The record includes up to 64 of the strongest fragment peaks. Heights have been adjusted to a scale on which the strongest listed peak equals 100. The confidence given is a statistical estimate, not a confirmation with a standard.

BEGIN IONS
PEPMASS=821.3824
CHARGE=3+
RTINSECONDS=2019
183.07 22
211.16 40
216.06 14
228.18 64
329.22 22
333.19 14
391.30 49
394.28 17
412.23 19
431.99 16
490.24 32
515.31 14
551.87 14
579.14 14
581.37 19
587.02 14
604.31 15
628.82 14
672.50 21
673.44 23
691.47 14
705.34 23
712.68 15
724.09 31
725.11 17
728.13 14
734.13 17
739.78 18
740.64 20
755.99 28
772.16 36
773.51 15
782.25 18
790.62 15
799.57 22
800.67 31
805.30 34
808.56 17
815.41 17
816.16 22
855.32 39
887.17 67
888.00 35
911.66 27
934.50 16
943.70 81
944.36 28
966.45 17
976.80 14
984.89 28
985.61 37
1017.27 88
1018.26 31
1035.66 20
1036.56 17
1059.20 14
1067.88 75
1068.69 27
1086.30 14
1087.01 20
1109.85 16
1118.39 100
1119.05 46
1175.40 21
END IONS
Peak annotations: y3+ +GTR = 333.19 | y5+ +TM(+15.99) = 581.37 | y6+ +M(+15.99) = 728.13 | y7+ +A = 799.57 | y9++ +TE = 515.31 | y10++ +Q = 579.14 | y12++ +HD = 705.34 | y13++ +T = 755.99 | y14++ +V = 805.30 | y15++ +Y = 887.17 | y16++ +I = 943.70 | y17++ +F = 1017.27 | y18++ +T = 1067.88 | y19++ +T = 1118.39 | y20++ +N = 1175.40 | b2+ +LN = 228.18 | b3+ +T = 329.22 | y7-NH3+ = 782.25 | b2-NH3+ = 211.16 | b4-H2O+ = 412.23 | b6-NH3+ = 673.44 | b10-H2O++ = 587.02 | b8-H2O+ or y16-H2O++ = 934.50 | precursor-H2O+++ = 815.41
Candidate peptides:
* LNTTFIYVTHDQTEAM(+15.99)TM(+15.99)GTR (0.99)
Theoretical neutral mass: 2461.1254 Da
Error: +0.0 ppm
Matched intensity: 48%
Residues the ladder does not order: H10-D11, T13-E14, T17-M18, G19-R21

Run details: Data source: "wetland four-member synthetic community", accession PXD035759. The sample: organism: Ruminiclostridium cellulolyticum + Desulfovibrio vulgaris + Methanospirillum hungatei + Methanosaeta concilii; strain: H10 + Hildenborough + JF-1 + GP6; material: cells (quad-culture cell pellet); medium: modified VM medium with 10 g/L cellulose. The protein sample was treated with trypsin for digestion. Acquisition: HCD on LTQ Orbitrap Elite. Fragments were measured at unit resolution, so match them within 0.5 m/z.